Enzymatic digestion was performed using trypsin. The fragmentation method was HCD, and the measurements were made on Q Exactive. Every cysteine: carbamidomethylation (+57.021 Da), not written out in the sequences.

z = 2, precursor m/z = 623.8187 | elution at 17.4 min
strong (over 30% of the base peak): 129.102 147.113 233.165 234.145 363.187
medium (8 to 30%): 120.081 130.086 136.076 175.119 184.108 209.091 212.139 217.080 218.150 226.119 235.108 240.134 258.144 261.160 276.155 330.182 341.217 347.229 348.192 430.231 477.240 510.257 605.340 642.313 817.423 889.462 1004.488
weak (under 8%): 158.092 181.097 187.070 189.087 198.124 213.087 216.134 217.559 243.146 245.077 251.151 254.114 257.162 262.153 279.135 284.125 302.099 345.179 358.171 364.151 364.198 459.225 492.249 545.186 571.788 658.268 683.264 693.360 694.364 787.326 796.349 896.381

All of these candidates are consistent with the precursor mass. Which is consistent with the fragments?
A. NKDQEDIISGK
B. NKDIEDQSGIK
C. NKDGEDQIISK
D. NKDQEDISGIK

Which one? C, NKDGEDQIISK.

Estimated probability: 0.99
Marked peaks: 129.102 y1-H2O, 130.086 y1-NH3, 147.113 y1, 216.134 y2-H2O, 226.119 b2-NH3, 234.145 y2, 243.146 b2, 302.099 internal-DGE, 347.229 y3, 358.171 b3, 787.326 b7, 889.462 y8, 1004.488 y9